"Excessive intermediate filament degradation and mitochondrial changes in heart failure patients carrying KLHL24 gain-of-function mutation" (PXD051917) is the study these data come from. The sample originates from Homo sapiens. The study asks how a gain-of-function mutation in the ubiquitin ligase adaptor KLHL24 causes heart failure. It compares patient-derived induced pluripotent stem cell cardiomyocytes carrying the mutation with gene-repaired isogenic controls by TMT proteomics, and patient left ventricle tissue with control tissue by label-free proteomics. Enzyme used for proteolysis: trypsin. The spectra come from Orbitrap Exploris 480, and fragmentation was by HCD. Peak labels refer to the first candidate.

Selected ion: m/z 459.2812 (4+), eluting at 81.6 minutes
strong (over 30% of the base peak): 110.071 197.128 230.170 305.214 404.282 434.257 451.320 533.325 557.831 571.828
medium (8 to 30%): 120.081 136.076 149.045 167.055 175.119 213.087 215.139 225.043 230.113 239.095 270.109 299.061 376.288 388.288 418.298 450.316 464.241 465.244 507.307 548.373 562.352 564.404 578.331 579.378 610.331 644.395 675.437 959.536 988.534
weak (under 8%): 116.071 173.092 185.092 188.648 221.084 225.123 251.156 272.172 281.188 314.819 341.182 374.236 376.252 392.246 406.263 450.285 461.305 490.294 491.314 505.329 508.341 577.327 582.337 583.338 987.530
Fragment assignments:
451.320 y1
579.378 y2
404.282 b1
533.325 b2
450.285 b5^2
507.307 b6^2
571.828 b7^2
562.352 y2-NH3
675.437 y3-NH3
376.288 a1
505.329 a2
610.331 int PLRNE
305.214 whole tag
Suggested sequence: (tmtpro)-VEPLRNELQK(tmtpro)
Conf.: 99%
PTMs: a TMTpro tag on the N-terminus and a TMTpro tag on K10 | Formula: C69[13C]14H142N18[15N]4O23 | Precursor mass error: -0.7 ppm | Intensity explained: 35% | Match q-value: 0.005 | Protein: Cytoplasmic dynein 1 heavy chain 1 (DYNC1H1, Q14204) | Location: 3409-3418 | Taxon: Homo sapiens | Neutral mass: 1833.096 Da | Order not shown by the fragments: P3-R5